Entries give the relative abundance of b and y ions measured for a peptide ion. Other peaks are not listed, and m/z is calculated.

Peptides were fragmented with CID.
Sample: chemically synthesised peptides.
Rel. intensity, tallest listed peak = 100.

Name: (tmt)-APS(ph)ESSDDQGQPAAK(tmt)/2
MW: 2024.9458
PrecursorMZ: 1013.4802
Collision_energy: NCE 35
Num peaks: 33
301.21 13 b1
376.28 35 y1
398.26 2 b2
447.31 32 y2
518.35 5 y3
522.29 2 y8^2+
565.26 1 b3
615.40 100 y4
666.83 4 y11^2+
694.30 10 b4
731.35 7 y12^2+
743.46 7 y5
781.33 10 b5
800.48 17 y6
814.85 27 y13^2+
863.38 8 y14^2+
868.37 2 b6
928.54 86 y7
983.39 77 b7
1043.57 58 y8
1098.42 41 b8
1158.60 8 y9
1226.48 6 b9
1245.63 13 y10
1283.50 2 b10
1332.66 23 y11
1411.56 32 b11
1461.70 11 y12
1508.61 1 b12
1579.65 5 b13
1628.70 18 y13
1650.68 11 b14
1725.75 10 y14

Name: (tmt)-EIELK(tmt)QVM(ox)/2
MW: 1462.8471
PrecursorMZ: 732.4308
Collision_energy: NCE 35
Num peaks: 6
472.30 13 b2
536.34 7 b5^2+
600.37 40 b6^2+
601.34 13 b3
649.91 100 b7^2+
714.42 7 b4

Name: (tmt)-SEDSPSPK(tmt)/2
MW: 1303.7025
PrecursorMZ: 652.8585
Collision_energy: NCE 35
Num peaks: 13
317.20 4 b1
376.28 8 y1
446.24 8 b2
473.33 40 y2
560.36 13 y3
561.27 100 b3
657.41 3 y4
744.45 72 y5
745.36 22 b5
832.39 12 b6
859.47 7 y6
929.44 1 b7
988.51 3 y7

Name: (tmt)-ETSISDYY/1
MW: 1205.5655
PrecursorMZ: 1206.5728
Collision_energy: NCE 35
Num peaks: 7
359.21 2 b1
460.17 4 y3
547.29 10 b3
660.38 12 b4
747.41 8 b5
862.44 100 b6
1025.50 33 b7

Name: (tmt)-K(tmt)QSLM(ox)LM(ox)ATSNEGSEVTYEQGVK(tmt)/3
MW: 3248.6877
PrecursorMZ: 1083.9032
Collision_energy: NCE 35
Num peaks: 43
376.28 29 y1
458.31 4 b4^2+
475.34 4 y2
531.82 4 b5^2+
532.37 29 y3
587.43 8 b1
588.36 8 b6^2+
660.42 21 y4
661.88 12 b7^2+
697.40 8 b8^2+
715.49 8 b2
747.92 12 b9^2+
789.47 29 y5
791.44 12 b10^2+
848.46 17 b11^2+
878.43 8 y14^2+
912.98 21 b12^2+
915.60 8 b4
928.96 4 y15^2+
941.49 17 b13^2+
952.53 38 y6
985.01 54 b14^2+
1037.99 12 y17^2+
1049.53 62 b15^2+
1053.58 100 y7
1099.07 17 b16^2+
1149.59 29 b17^2+
1152.65 25 y8
1175.72 4 b6
1224.60 4 y20^2+
1231.12 8 b18^2+
1281.69 12 y9
1295.64 29 b19^2+
1322.76 4 b7
1359.67 21 b20^2+
1368.72 8 y10
1388.18 4 b21^2+
1393.79 4 b8
1425.74 29 y11
1437.72 50 b22^2+
1554.78 8 y12
1668.83 4 y13
1755.86 8 y14

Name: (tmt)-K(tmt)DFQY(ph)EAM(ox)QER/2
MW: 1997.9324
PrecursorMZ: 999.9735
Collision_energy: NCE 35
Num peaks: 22
304.16 2 y2
432.22 5 y3
579.26 3 y4
587.43 22 b1
650.29 11 y5
702.46 100 b2
710.85 3 b7^2+
779.34 4 y6
784.37 2 b8^2+
848.40 2 b9^2+
849.52 11 b3
912.92 9 b10^2+
977.58 13 b4
1022.36 3 y7
1220.61 2 b5
1297.49 63 y9
1349.65 20 b6
1412.52 12 y10
1420.69 8 b7
1567.73 1 b8
1695.79 1 b9
1824.83 11 b10

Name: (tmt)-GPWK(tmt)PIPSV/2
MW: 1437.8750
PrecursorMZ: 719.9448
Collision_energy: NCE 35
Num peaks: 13
287.19 2 b1
302.17 7 y3
464.29 10 b4^2+
512.31 5 y5
512.82 3 b5^2+
569.36 100 b6^2+
570.32 11 b3
617.89 1 b7^2+
661.41 12 b8^2+
869.57 2 y6
927.58 9 b4
1137.72 10 b6
1152.70 3 y8

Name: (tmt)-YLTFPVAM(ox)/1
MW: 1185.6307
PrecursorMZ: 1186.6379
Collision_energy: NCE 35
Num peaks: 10
393.23 3 b1
433.21 3 y4
506.32 9 b2
580.28 3 y5
607.37 15 b3
754.43 46 b4
794.41 2 y7
851.49 4 b5
950.55 21 b6
1021.59 100 b7

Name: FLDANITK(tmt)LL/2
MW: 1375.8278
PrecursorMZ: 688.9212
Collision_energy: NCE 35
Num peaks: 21
245.19 2 y2
261.16 2 b2
376.19 5 b3
408.79 11 y5^2+
447.22 3 b4
465.81 2 y6^2+
501.33 6 y7^2+
558.84 16 y8^2+
561.27 4 b5
566.83 44 b8^2+
602.44 10 y3
615.39 38 y9^2+
623.37 100 b9^2+
674.35 19 b6
703.49 32 y4
775.40 2 b7
816.58 8 y5
930.62 8 y6
1001.66 3 y7
1116.68 6 y8
1132.66 3 b8